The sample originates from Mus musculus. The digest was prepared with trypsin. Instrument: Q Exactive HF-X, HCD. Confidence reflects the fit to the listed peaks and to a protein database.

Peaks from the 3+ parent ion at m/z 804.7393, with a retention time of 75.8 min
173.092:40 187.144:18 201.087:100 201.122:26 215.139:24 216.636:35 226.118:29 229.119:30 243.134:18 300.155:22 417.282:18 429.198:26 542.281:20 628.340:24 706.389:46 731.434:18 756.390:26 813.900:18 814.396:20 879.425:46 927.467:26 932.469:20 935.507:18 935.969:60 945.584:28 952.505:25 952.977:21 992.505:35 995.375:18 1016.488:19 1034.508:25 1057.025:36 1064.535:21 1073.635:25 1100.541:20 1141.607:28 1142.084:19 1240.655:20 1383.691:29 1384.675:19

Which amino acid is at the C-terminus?
K = lysine.

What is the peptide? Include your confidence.
1) AEVELIMDKGDEFEFLEKAAK | 99%

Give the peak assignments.
a2 at 173.092, b2 at 201.087, y2-17 at 201.122, internal EL-28 at 215.139, internal EV at 229.119, internal EL at 243.134, b3 at 300.155, y4 at 417.282, b4 at 429.198, b5 at 542.281, y13^2 at 756.390, y14^2 at 813.900, y14^2 iso1 at 814.396, y15^2 at 879.425, y16^2 at 935.969, y17^2 at 992.505, y18^2 at 1057.025, y12 at 1383.691

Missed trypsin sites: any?
Yes; the enzyme missed 2, after K9 and K18.

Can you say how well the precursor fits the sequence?
Theory gives m/z 804.7383; the error is then +1.3 ppm.

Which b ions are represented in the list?
b2, b3, b4 and b5.